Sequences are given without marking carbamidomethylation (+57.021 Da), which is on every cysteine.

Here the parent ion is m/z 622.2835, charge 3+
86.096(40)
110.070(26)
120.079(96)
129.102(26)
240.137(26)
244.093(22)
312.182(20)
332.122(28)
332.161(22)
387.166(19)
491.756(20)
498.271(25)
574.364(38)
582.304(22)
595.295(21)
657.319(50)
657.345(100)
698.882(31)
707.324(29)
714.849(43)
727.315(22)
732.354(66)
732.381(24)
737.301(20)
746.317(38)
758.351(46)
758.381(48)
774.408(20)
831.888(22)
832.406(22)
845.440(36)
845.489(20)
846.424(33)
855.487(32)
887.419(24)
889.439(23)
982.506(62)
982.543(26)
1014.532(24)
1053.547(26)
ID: DSFSDPYAHICFLHR (confidence 0.99)
Molecular formula: C84H117N23O24S; Mass error: -4.1 ppm; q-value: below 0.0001; Source protein: Myoferlin (MYOF, Q9NZM1); Position in protein: 1157-1171; Organism: Homo sapiens; Neutral mass: 1863.829 Da; Residues whose order the peaks leave open: D1-S2, P6-Y7, C11-L13, H14-R15
Annotation:
ion	m/z
y10^2	657.345
F immonium	120.079
y5	732.354
y7	982.506
y12^2	758.351
y11^2	714.849
L/I immonium	86.096
y6	845.440
b3-H2O	332.122
H immonium	110.070
y8	1053.547
y13^2	831.888
internal PYAHI	582.304
internal PYA	332.161
y2	312.182
y7^2	491.756

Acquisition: Origin (species): Homo sapiens. Protein cleavage by trypsin. Instrument for these spectra: TripleTOF 5600.